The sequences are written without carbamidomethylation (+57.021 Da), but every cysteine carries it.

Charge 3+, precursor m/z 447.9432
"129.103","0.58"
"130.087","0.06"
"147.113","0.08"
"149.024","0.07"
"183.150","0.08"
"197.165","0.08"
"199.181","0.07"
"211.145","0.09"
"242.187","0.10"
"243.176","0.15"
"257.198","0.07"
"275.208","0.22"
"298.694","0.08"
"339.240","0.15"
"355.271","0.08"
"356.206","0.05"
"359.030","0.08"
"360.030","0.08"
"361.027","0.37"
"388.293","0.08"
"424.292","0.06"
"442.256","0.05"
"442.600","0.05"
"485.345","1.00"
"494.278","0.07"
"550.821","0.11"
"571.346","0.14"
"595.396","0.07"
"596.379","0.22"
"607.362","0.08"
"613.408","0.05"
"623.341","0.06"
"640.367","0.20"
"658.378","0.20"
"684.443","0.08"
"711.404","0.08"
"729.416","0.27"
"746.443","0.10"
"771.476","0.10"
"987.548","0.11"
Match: KLLSESAQPLKK
ID confidence: 0.99
Chemical formula: C60H108N16O18; Backbone bonds with an ion: 10 of 11
Explained peaks: {"129.103": "y1-H2O+", "130.087": "y1-NH3+", "147.113": "y1+", "183.150": "internal PL-CO", "211.145": "internal PL", "242.187": "b2+", "243.176": "y4++", "257.198": "y2-H2O+", "275.208": "y2+", "298.694": "y5-NH3++", "339.240": "internal PLK", "355.271": "b3+", "356.206": "b7-H2O++", "388.293": "y3+", "424.292": "b4-H2O+", "485.345": "y4+", "494.278": "y9++", "550.821": "y10++", "571.346": "b5+", "596.379": "y5-NH3+", "607.362": "y11++", "613.408": "y5+", "640.367": "b6-H2O+", "658.378": "b6+", "684.443": "y6+", "711.404": "b7-H2O+", "729.416": "b7+", "771.476": "y7+", "987.548": "y9+"}

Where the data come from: The specimen is from Homo sapiens. The peptides result from digestion with trypsin. MS/MS fragmentation: HCD.